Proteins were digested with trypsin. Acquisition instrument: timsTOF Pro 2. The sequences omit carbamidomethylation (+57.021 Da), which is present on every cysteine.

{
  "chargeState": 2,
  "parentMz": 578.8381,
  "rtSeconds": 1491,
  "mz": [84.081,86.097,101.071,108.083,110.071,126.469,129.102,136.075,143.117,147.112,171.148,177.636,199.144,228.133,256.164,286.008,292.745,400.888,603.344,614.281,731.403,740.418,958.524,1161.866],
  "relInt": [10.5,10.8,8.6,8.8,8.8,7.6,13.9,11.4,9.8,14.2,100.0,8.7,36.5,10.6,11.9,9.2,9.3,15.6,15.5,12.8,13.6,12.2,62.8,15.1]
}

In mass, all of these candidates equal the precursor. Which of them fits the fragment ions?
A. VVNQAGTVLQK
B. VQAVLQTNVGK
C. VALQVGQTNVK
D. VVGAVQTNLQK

VVGAVQTNLQK (D).

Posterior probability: 0.99
Assigned peaks: 84.081: immonium K-NH3; 86.097: immonium L/I; 101.071: immonium Q; 129.102: y1-H2O; 147.112: y1; 171.148: a2; 199.144: b2; 228.133: int(VQ); 256.164: b3; 603.344: y5; 731.403: y6; 958.524: y9